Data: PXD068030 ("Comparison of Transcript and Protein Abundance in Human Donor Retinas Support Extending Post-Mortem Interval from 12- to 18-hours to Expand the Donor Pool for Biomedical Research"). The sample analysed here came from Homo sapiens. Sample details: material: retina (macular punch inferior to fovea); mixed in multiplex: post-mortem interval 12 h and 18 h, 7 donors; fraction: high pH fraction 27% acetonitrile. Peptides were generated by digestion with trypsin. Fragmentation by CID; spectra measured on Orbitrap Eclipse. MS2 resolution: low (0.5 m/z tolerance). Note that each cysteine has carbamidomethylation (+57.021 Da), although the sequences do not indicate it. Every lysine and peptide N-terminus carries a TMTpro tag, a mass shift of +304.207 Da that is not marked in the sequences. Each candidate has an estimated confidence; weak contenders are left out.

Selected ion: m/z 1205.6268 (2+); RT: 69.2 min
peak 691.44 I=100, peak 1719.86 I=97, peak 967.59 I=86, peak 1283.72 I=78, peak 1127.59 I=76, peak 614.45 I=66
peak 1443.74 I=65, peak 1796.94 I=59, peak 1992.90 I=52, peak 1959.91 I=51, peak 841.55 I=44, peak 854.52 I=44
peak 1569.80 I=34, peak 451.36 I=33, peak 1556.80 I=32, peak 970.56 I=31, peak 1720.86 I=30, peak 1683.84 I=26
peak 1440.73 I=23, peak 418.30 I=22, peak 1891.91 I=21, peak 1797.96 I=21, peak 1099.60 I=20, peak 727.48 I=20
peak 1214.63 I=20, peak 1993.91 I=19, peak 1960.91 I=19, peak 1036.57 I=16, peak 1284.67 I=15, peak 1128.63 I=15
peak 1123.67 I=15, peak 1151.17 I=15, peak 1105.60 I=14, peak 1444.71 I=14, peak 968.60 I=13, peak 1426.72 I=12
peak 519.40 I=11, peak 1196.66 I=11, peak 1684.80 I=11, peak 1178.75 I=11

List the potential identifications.
ITGDYLCSPEENIYK (99%)

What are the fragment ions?
451.36 y1+, 614.45 y2+, 727.48 y3+, 841.55 y4+, 970.56 y5+, 1099.60 y6+, 1283.72 y8+, 1443.74 y9+, 1556.80 y10+, 1719.86 y11+, 1891.91 y13+, 1992.90 y14+, 418.30 b1+, 519.40 b2+, 691.44 b4+, 854.52 b5+, 967.59 b6+, 1127.59 b7+, 1214.63 b8+, 1440.73 b10+, 1569.80 b11+, 1683.84 b12+, 1796.94 b13+, 1959.91 b14+, 1178.75 y7-H2O+, 1426.72 y9-NH3+, 968.60 b6+ isotope, 1128.63 b7+ isotope, 1284.67 y8+ isotope, 1444.71 y9+ isotope, 1684.80 b12+ isotope, 1720.86 y11+ isotope, 1797.96 b13+ isotope, 1960.91 b14+ isotope, 1993.91 y14+ isotope

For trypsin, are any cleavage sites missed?
It has none.

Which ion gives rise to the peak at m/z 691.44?
At m/z 691.44 the ion is b4+, which denotes the first 4 residues (ITGD), charge 1+.

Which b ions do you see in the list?
b1, b2, b4, b5, b6, b7, b8, b10, b11, b12, b13 and b14.

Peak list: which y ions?
y1, y2, y3, y4, y5, y6, y8, y9, y10, y11, y13 and y14.